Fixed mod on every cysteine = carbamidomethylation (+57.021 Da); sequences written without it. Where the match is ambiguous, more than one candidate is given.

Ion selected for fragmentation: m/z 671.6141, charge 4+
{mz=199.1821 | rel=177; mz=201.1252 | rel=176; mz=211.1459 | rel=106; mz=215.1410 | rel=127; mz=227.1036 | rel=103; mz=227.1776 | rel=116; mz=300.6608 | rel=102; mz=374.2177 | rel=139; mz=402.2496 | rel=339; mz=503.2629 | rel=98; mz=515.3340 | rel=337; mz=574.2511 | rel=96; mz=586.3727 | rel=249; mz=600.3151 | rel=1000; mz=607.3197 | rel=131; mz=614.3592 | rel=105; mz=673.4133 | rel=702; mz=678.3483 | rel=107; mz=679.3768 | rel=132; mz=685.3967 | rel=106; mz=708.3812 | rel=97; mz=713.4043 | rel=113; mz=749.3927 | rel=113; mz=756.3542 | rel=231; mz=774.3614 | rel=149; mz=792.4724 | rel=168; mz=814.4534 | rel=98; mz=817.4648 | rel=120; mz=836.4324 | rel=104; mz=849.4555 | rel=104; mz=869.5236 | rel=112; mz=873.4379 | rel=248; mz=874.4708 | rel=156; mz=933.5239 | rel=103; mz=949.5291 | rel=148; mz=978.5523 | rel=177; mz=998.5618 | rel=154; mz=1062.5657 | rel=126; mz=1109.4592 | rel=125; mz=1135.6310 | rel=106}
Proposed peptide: SKDDQVTVIGAGVTLHEALAAAEM[Oxidation]LK [0.90]
Modifications: oxidation on M24; Precursor mass error: +13.9 ppm; Backbone bonds with an ion: 10 of 25; Protein: Transketolase (Tkt, P50137); Location: 498-523; Measured neutral mass: 2682.427 Da; Stretches of unproven order: S1-Q5, V6-T7, G10-L15, A18-L19, A22-K26
Fragment annotation: [(600.3151, "y11^2+"), (873.4379, "b8"), (756.3542, "b7-H2O"), (998.5618, "y10-CH4SO"), (774.3614, "b7"), (607.3197, "y5"), (1062.5657, "y10"), (749.3927, "y7"), (678.3483, "y6"), (685.3967, "y7-CH4SO"), (614.3592, "y6-CH4SO"), (849.4555, "y17^2+"), (933.5239, "y9"), (574.2511, "b5")]

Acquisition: Species listed for the study: Rattus norvegicus and Cavia porcellus. Conditions of this sample: run type: fraction series; material: cochlea (whole tissue); health: healthy; extract: SDS-PAGE in-gel trypsin digest; fraction: gel slice 4. Enzyme: trypsin. Instrument and fragmentation method: Q Exactive, HCD.